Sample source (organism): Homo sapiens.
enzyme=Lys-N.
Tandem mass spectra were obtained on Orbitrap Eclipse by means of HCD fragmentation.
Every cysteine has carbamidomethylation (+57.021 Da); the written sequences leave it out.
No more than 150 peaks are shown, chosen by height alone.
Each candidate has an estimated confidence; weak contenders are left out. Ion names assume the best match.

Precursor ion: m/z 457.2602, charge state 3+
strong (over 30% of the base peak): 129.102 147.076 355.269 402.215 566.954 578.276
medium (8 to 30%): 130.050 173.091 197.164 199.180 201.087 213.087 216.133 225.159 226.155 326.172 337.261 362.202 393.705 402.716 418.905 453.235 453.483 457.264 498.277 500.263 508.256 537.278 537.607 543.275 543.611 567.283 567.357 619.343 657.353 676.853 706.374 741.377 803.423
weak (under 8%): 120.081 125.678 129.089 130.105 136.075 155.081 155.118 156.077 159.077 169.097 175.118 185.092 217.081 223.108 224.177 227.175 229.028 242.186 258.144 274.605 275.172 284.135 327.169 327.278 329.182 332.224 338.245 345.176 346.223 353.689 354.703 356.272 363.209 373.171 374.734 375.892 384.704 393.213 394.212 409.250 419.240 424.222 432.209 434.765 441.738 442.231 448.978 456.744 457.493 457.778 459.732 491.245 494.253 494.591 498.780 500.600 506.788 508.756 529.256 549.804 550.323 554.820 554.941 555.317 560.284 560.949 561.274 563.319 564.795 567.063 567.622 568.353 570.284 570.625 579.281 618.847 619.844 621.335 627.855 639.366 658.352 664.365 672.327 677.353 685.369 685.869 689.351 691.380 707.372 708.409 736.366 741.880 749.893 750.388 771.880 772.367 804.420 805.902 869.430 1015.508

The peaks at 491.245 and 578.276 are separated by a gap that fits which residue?
The separation is 87.031, consistent with serine (S) at residue mass 87.032.

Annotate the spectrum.
147.076 is y(1) +Q, 275.172 is y(2) +K, 362.202 is y(3) +S, 491.245 is y(4) +E, 578.276 is y(5) +S, 706.374 is y(6) +K, 353.689 is y(6)++, 803.423 is y(7) +P, 402.215 is y(7)++, 459.732 is y(8)++ +D, 1015.508 is y(9) +P, 508.256 is y(9)++, 564.795 is y(10)++ +I, 621.335 is y(11)++ +L, 242.186 is b(2) +KL, 355.269 is b(3) +I, 130.050 is y(1)-NH3, 258.144 is y(2)-NH3, 345.176 is y(3)-NH3, 173.091 is y(3)-NH3++, 689.351 is y(6)-NH3, 393.213 is y(7)-H2O++, 393.705 is y(7)-NH3++, 224.177 is b(2)-H2O, 225.159 is b(2)-NH3, 337.261 is b(3)-H2O, 338.245 is b(3)-NH3, 550.323 is b(5)-NH3, 327.278 is a(3), 326.172 is internal IPD, 432.209 is internal KSES, 442.231 is internal PKSE, 657.353 is internal PKSESK, 356.272 is b(3) isotope, 363.209 is y(3) isotope, 402.716 is y(7)++ isotope, 508.756 is y(9)++ isotope, 579.281 is y(5) isotope, 658.352 is internal PKSESK isotope, 707.372 is y(6) isotope, 804.420 is y(7) isotope

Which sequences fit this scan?
* KLIPDPKSESKQ (prob. 0.99)

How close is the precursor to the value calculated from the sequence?
m/z (calc) = 457.2610; error = -1.8 ppm.